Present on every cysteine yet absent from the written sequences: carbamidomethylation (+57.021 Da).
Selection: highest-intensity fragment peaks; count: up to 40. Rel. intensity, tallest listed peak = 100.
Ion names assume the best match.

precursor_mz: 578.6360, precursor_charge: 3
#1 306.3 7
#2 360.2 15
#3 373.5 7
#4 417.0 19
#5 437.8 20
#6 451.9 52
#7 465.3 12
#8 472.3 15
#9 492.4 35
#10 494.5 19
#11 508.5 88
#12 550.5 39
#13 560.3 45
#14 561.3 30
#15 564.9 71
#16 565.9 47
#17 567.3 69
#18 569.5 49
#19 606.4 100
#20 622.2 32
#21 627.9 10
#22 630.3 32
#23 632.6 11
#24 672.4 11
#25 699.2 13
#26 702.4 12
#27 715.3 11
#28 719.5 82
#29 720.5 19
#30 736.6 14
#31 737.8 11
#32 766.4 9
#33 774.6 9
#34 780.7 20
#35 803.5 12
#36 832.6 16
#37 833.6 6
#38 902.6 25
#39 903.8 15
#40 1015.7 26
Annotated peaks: 606.4: y4; 508.5: b8++; 719.5: y5; 564.9: b9++; 451.9: b7++; 492.4: y3; 622.2: b10++; 1015.7: b8; 902.6: b7; 780.7: b12++; 417.0: y6++; 720.5: y5 isotope; 832.6: y6; 903.8: b7 isotope; 803.5: b6; 702.4: y5-NH3; 715.3: b11++; 774.6: y12++; 306.3: y2; 833.6: y6 isotope
Candidate: WYRAPEVILNWMR
Estimated confidence: secure
Calculated monoisotopic mass: 1732.8872 Da; Error: -0.6 ppm; Bond coverage: 8 of 12; Neutral mass: 1732.886 Da; Order not fixed by the main ion series: Y2-E6

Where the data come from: The proteins were cleaved with trypsin. MS2 resolution: low (0.5 m/z tolerance).